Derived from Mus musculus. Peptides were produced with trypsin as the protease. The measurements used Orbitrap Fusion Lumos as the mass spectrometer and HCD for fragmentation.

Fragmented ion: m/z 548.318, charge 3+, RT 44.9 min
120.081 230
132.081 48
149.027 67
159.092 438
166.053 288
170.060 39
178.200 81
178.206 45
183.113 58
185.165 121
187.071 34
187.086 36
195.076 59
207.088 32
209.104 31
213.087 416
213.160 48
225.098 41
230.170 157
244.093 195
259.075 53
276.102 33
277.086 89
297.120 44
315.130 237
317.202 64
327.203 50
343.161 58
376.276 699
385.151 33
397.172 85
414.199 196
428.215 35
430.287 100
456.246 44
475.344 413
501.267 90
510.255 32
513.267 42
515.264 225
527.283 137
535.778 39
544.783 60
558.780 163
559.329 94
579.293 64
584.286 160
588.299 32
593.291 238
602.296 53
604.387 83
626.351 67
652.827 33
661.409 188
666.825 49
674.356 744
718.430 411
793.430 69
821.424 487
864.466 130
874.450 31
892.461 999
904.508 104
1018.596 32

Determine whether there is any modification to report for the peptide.
Yes, it has a TMT 6/10/11-plex tag on K13.

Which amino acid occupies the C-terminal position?
Lysine (K).

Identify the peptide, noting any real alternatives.
  IVNEAVIWGGEVK(tmt) (confidence 0.99)

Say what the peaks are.
376.276 = y_1, 475.344 = y_2, 604.387 = y_3, 661.409 = y_4, 718.430 = y_5, 904.508 = y_6, 213.160 = b_2, 327.203 = b_3, 456.246 = b_4, 527.283 = b_5, 626.351 = b_6, 510.255 = b_5-NH3, 185.165 = a_2, 244.093 = internal GGE, 297.120 = internal NEA-H2O, 315.130 = internal NEA, 343.161 = internal VNE, 414.199 = internal VNEA, 159.092 = Imm-W, 230.170 = intact tag

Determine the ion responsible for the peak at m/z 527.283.
The m/z 527.283 peak is b_5, meaning the first 5 residues (IVNEA), charge 1+.